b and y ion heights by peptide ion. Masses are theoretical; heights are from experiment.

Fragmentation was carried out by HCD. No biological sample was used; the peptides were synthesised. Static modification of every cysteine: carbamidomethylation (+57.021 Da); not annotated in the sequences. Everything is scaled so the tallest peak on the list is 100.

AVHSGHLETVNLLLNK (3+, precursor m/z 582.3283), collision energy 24
[147.113:63](y1) [171.113:27](b2) [244.166:19](y4 2+) [261.156:29](y2) [308.172:17](b3) [351.688:24](b7 2+)
[374.240:21](y3) [416.209:66](b8 2+) [466.733:43](b9 2+) [487.324:9](y4) [516.267:16](b10 2+) [573.289:100](b11 2+)
[589.284:35](b6) [600.408:14](y5) [629.831:48](b12 2+) [686.373:29](b13 2+) [714.451:41](y6) [719.407:42](y13 2+)
[787.936:68](y14 2+) [914.567:31](y8) [1043.609:19](y9)

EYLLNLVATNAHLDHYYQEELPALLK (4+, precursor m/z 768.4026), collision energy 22
[147.113:3](y1) [260.197:3](y2) [271.189:1](y5 2+) [293.113:44](b2) [373.281:1](y3) [406.197:26](b3)
[444.318:1](y4) [519.281:6](b4) [520.803:3](y9 2+) [541.371:11](y5) [602.335:2](y10 2+) [623.656:1](y15 3+)
[633.324:3](b5) [654.455:4](y6) [677.671:1](b17 3+) [683.866:2](y11 2+) [719.032:11](y18 3+) [742.711:60](y19 3+)
[746.408:4](b6) [752.396:1](y12 2+) [775.734:84](y20 3+) [783.497:4](y7) [809.909:1](y13 2+) [813.429:54](y21 3+)
[845.477:3](b7) [851.443:100](y22 3+) [852.939:1](b15 2+) [866.451:1](y14 2+) [889.138:56](y23 3+) [912.540:5](y8)
[926.832:30](y24 3+) [934.471:1](b16 2+) [934.981:2](y15 2+) [981.187:2](y25 3+) [1040.599:2](y9) [1078.045:3](y18 2+)
[1113.563:10](y19 2+) [1163.097:5](y20 2+) [1203.662:1](y10) [1276.661:1](y22 2+)

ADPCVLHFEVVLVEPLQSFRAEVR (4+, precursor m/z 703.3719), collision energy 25
[175.119:3](y1) [187.071:28](b2) [274.187:2](y2) [401.560:7](y10 3+) [477.597:3](y12 3+) [515.291:5](y13 3+)
[535.242:6](b9 2+) [548.314:4](y14 3+) [553.309:3](y9 2+) [581.337:2](y15 3+) [584.776:20](b10 2+) [601.836:85](y10 2+)
[634.311:22](b11 2+) [666.357:71](y11 2+) [690.853:16](b12 2+) [715.891:100](y12 2+) [719.060:6](y18 3+) [740.387:2](b13 2+)
[756.755:4](y19 3+) [772.433:63](y13 2+) [789.778:5](y20 3+) [821.967:26](y14 2+) [843.121:7](y21 3+) [871.502:12](y15 2+)
[875.472:69](y22 3+) [936.023:3](y16 2+) [1009.557:3](y17 2+) [1069.477:7](b9) [1168.546:12](b10) [1267.614:11](b11)
[1380.698:3](b12)

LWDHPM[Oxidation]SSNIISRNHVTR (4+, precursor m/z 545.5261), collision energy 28
[175.119:5](y1) [300.171:6](b2) [398.676:2](b6 2+) [435.239:6](y7 2+) [491.781:20](y8 2+) [542.729:3](b9 2+)
[543.283:32](y14 3+) [548.323:8](y9 2+) [552.257:4](b4) [588.969:16](y15 3+) [605.344:11](y10 2+) [627.311:58](y16 3+)
[648.860:3](y11 2+) [689.338:100](y17 3+) [692.376:7](y12 2+) [699.330:2](b12 2+) [765.894:2](y13 2+) [814.420:30](y14 2+)
[902.931:1](b15 2+) [940.463:1](y16 2+) [1084.452:4](b9)

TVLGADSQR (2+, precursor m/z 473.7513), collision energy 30
[175.119:4](y1) [201.123:40](b2) [303.178:1](y2) [314.207:3](b3) [371.229:1](b4) [373.693:8](y7 2+)
[390.210:14](y3) [505.237:9](y4) [576.274:13](y5) [633.295:66](y6) [746.379:100](y7) [845.448:1](y8)

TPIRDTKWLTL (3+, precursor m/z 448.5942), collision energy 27
[132.102:40](y1) [199.108:7](b2) [233.150:13](y2) [499.775:6](b8 2+) [516.795:6](y8 2+) [556.317:33](b9 2+)
[573.338:36](y9 2+) [606.840:12](b10 2+) [621.864:100](y10 2+) [812.462:5](b7)

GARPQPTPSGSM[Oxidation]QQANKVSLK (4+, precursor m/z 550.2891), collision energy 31
[129.066:1](b2) [147.113:5](y1) [255.643:8](b5 2+) [260.197:3](y2) [285.167:7](b3) [304.169:8](b6 2+)
[347.229:10](y3) [354.693:42](b7 2+) [382.220:3](b4) [446.297:4](y4) [497.593:18](y14 3+) [510.278:70](b5)
[518.762:1](b11 2+) [531.275:1](y15 3+) [563.626:1](y16 3+) [574.392:2](y5) [581.816:1](y10 2+) [625.332:2](y11 2+)
[653.843:8](y12 2+) [688.435:2](y6) [697.359:13](y13 2+) [708.379:11](b7) [714.376:20](y20 3+) [720.338:1](b14 2+)
[745.885:100](y14 2+) [759.472:5](y7) [796.409:1](y15 2+) [844.935:1](y16 2+) [887.531:2](y8) [1015.589:1](y9)
[1162.625:1](y10)

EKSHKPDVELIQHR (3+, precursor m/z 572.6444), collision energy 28
[175.119:15](y1) [258.145:4](b2) [277.164:10](y4 2+) [312.178:15](y2) [333.706:15](y5 2+) [345.177:6](b3)
[398.227:9](y6 2+) [411.709:13](b7 2+) [440.236:56](y3) [447.761:18](y7 2+) [461.243:15](b8 2+) [482.236:7](b4)
[525.764:30](b9 2+) [553.320:65](y4) [553.801:36](y9 2+) [582.306:44](b10 2+) [610.331:13](b5) [617.849:27](y10 2+)
[638.848:16](b11 2+) [666.405:46](y5) [686.378:19](y11 2+) [702.878:3](b12 2+) [729.894:100](y12 2+) [771.407:7](b13 2+)
[795.447:29](y6) [822.410:6](b7) [894.516:13](y7) [921.479:3](b8) [1009.543:2](y8) [1050.521:6](b9)
[1106.595:26](y9) [1163.605:2](b10) [1234.690:3](y10)

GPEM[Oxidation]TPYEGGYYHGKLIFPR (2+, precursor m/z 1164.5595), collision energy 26
[272.172:58](y2) [419.240:64](y3) [532.207:39](b5) [645.408:39](y5) [830.525:98](y7) [898.960:100](y15 2+)
[921.366:53](b8) [1023.001:39](y17 2+) [1407.753:96](y12) [1536.796:35](y13) [1796.912:95](y15)

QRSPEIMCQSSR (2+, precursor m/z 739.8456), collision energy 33
[175.119:53](y1) [262.151:9](y2) [285.167:62](b2) [349.183:12](y3) [372.199:32](b3) [477.242:14](y4)
[554.250:14](y9 2+) [598.294:35](b5) [637.272:24](y5) [675.816:12](y11 2+) [711.378:32](b6) [768.313:45](y6)
[842.419:26](b7) [881.397:45](y7) [1002.450:17](b8) [1010.439:9](y8) [1107.492:93](y9) [1130.508:14](b9)
[1194.524:100](y10) [1217.540:9](b10) [1304.572:15](b11)

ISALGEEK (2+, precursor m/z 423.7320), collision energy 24
[147.113:1](y1) [201.123:26](b2) [272.160:6](b3) [276.155:6](y2) [288.155:1](y5 2+) [323.674:1](y6 2+)
[367.190:1](y7 2+) [385.245:1](b4) [405.198:1](y3) [442.266:1](b5) [462.219:19](y4) [571.309:1](b6)
[575.304:17](y5) [646.341:65](y6) [733.373:100](y7)

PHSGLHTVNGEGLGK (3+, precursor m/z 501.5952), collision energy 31
[147.113:26](y1) [204.134:41](y2) [235.119:82](b2) [315.161:48](b6 2+) [317.218:7](y3) [322.151:6](b3)
[365.685:38](b7 2+) [374.240:21](y4) [415.219:11](b8 2+) [472.241:11](b9 2+) [492.257:34](b5) [500.752:5](b10 2+)
[503.282:4](y5) [506.265:24](y10 2+) [560.304:20](y6) [565.273:7](b11 2+) [591.317:8](y12 2+) [593.784:24](b12 2+)
[629.315:15](b6) [634.833:100](y13 2+) [650.326:5](b13 2+) [674.347:74](y7) [678.836:5](b14 2+) [703.363:51](y14 2+)
[773.415:36](y8) [874.463:30](y9)

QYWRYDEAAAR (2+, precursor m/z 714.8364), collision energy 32
[175.119:88](y1) [246.156:8](y2) [292.129:16](b2) [317.193:9](y3) [388.230:54](y4) [476.236:5](y8 2+)
[478.208:3](b3) [517.273:100](y5) [521.225:6](b7 2+) [556.743:12](b8 2+) [569.275:13](y9 2+) [592.262:4](b9 2+)
[632.300:35](y6) [634.310:12](b4) [650.807:10](y10 2+) [795.363:62](y7) [797.373:3](b5) [912.400:77](b6)
[1041.443:30](b7) [1112.480:18](b8) [1183.517:22](b9) [1254.554:25](b10)

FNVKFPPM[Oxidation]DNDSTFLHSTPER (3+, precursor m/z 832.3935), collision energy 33
[175.119:35](y1) [262.119:100](b2) [361.187:26](b3) [363.680:9](y6 2+) [401.214:21](y3) [489.282:8](b4)
[544.280:9](y9 2+) [589.294:51](y5) [636.350:58](b5) [726.353:52](y6) [839.437:12](y7) [881.889:11](y15 2+)
[930.415:75](y16 2+) [1087.553:8](y9) [1174.552:22](y20 2+) [1174.585:22](y10)